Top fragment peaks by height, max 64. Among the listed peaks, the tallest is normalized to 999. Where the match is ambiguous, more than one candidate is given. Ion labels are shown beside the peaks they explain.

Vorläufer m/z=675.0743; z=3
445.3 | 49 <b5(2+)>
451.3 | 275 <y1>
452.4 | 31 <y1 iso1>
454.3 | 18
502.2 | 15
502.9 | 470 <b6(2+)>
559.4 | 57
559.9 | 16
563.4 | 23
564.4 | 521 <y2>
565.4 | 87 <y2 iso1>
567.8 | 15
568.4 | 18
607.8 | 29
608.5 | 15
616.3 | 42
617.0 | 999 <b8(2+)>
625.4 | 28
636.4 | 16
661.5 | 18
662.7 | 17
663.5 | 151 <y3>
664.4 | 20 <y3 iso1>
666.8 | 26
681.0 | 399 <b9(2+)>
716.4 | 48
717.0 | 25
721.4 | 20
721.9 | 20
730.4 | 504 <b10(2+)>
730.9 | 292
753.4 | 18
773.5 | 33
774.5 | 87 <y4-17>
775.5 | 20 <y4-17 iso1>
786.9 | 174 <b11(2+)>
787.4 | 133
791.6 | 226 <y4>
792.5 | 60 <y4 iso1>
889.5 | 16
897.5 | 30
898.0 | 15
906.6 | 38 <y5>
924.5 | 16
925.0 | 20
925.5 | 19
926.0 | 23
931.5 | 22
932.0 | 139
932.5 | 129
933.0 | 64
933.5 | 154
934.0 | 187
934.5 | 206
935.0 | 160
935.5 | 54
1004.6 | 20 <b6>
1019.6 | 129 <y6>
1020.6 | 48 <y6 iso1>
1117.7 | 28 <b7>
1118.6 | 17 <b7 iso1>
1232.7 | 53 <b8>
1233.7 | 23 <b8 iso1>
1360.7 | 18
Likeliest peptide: (tmtpro)-RVSLEDLDQVLK(tmtpro)
Reliability: very strong, 99%
Formula: C77[13C]14H157N19[15N]4O27
Error: +2.0 ppm
Matched intensity: 67%
Backbone bonds with an ion: 7 of 11
Measured neutral mass: 2022.201 Da
Residues the ladder does not order: R1-E5

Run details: Sampled organism(s): Streptomyces formicae. Conditions of this sample: material: whole-cell biomass; medium: SFM agar; time: 5 days growth. The peptides come from proteins digested with trypsin. Tandem mass spectra were obtained on Orbitrap Eclipse by means of CID fragmentation. Fragment masses are of low resolution, good to about 0.5 m/z.